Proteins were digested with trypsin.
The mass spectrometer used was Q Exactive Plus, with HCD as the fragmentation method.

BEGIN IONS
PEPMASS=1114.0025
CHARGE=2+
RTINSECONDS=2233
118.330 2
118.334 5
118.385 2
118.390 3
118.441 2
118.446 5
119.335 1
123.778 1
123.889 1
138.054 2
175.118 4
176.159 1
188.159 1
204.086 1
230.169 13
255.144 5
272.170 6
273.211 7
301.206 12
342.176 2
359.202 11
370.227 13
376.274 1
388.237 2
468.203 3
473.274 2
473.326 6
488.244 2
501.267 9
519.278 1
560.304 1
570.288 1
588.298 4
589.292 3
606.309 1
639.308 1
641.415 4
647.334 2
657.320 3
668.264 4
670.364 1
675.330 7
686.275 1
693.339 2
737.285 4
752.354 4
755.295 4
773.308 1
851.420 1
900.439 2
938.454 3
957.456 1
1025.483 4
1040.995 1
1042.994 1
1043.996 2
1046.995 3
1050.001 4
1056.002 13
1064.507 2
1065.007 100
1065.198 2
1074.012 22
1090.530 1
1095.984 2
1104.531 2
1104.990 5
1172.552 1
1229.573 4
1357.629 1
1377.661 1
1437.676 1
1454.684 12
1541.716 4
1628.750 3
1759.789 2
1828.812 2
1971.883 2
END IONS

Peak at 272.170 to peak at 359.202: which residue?
They sit 87.032 apart, and that matches serine (S) (residue mass 87.032).

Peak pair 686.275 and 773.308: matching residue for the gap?
Spacing 87.033 -> serine (S), residue mass 87.032.

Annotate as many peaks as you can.
175.118  y1 +R
272.170  y2 +P
359.202  y3 +S
488.244  y4 +E
589.292  y5 +T
752.354  y6 +Y
851.420  y7 +V
938.454  y8 +S
1025.483  y9 +S
1172.552  y10 +F
1229.573  y11 +G
1357.629  y12 +Q
1454.684  y13 +P
1541.716  y14 +S
1628.750  y15 +S
1759.789  y16 +M
301.206  b1 +(tmt)-A
468.203  b2 +S(ph)
686.275  b4 +MS
773.308  b5 +S
255.144  y2-NH3
342.176  y3-NH3
1828.812  y17-H3PO4
370.227  b2-H3PO4
501.267  b3-H3PO4
588.298  b4-H3PO4
668.264  b4-H2O
675.330  b5-H3PO4
755.295  b5-H2O
900.439  b7-H3PO4
957.456  b8-H3PO4
1104.531  b9-H3PO4
1377.661  b12-H3PO4
273.211  a1
1065.007  prec-H3PO4^2
1104.990  prec-H2O^2
230.169  whole tag

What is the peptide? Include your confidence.
(tmt)-AS(ph)MSSPQGFSSVYTESPR (very high, 99%)

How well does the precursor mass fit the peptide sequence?
Error +1.7 ppm vs. calculated m/z 1114.0006.